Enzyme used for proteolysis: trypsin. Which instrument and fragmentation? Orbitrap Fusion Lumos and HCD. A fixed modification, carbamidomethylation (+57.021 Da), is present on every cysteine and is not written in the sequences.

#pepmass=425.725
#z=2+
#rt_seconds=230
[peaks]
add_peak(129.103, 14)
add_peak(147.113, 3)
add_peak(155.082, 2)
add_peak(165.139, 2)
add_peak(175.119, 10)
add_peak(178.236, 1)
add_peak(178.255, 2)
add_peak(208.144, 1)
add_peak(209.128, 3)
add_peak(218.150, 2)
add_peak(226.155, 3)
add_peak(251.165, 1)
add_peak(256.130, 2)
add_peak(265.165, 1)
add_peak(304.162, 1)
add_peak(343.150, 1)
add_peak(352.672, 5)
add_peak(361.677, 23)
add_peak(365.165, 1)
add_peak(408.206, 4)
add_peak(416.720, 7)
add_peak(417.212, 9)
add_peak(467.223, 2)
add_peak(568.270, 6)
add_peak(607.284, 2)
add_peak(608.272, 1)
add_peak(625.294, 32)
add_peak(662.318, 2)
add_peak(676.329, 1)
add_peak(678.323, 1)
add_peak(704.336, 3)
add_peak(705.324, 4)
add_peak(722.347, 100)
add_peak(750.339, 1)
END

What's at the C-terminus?
Arginine, symbol R.

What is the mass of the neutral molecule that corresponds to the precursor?
Take the m/z, subtract 1.00728, multiply what remains by 2, and you get 849.435 Da.

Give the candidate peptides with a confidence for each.
KPGTYER - very strong, 99%

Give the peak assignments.
722.347 y6, 625.294 y5, 361.677 y6^2, 175.119 y1, 417.212 precursor-NH3^2, 416.720 precursor-H2O^2, 568.270 y4, 352.672 y6-H2O^2, 705.324 y6-NH3, 704.336 y6-H2O, 226.155 b2, 209.128 b2-NH3, 467.223 y3, 607.284 y5-H2O, 155.082 internal-PG, 256.130 internal-PGT, 608.272 y5-NH3, 208.144 b2-H2O, 676.329 b6, 265.165 b3-H2O, 304.162 y2